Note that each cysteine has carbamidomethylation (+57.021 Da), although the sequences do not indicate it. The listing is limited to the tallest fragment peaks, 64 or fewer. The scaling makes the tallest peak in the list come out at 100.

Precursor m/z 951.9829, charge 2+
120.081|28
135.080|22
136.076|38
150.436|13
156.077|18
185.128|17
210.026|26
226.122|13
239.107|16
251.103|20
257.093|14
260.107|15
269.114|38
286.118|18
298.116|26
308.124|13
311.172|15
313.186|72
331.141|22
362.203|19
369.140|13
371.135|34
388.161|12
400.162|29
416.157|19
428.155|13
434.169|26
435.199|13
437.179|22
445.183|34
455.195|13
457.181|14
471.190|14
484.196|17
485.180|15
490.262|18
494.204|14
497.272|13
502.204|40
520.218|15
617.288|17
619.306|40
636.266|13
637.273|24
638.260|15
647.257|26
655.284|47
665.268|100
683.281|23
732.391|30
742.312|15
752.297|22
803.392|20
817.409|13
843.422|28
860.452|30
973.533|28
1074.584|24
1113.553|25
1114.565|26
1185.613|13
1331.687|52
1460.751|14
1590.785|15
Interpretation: LAQMQEQTLQLEQQSK
Confidence in the match: 0.99
Calculated monoisotopic mass: 1901.9517 Da; Share of listed intensity explained: 27%; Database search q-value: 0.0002; Observed mass: 1901.951 Da
Fragment matches: 362.203 y3; 490.262 y4; 619.306 y5; 732.391 y6; 860.452 y7; 973.533 y8; 1074.584 y9; 1331.687 y11; 1590.785 y13; 185.128 b2; 313.186 b3; 843.422 y7-NH3; 1185.613 y10-NH3; 331.141 internal-AQM

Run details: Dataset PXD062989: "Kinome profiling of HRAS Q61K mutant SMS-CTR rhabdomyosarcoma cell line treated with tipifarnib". Sampled organism(s): Homo sapiens. Proteins were digested with trypsin. Spectra were acquired by HCD fragmentation; the instrument was Q Exactive HF.